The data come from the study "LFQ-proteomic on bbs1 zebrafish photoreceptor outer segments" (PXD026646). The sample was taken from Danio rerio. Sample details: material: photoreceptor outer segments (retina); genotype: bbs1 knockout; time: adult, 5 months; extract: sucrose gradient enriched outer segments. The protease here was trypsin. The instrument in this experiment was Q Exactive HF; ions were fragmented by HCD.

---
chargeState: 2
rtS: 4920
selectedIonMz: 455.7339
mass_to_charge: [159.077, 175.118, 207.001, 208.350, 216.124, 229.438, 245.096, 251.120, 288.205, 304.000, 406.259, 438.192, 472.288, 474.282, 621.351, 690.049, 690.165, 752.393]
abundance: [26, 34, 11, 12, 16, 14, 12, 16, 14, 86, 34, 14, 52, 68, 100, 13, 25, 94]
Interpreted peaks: y1 at 175.118, y2 at 288.205, y3 at 474.282, y4 at 621.351, y5 at 752.393, b2 at 159.077
Match: SAMFWLR - 0.99
PTMs: none; Calculated mass: 909.4531 Da; Error: +0.2 ppm; Matched intensity: 52%; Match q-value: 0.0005; Protein match: Mitochondrial-processing peptidase subunit beta (uqcrc1, Q6PBH6); Protein's organism: Danio rerio; Neutral mass: 909.453 Da; Order not fixed by the main ion series: S1-A2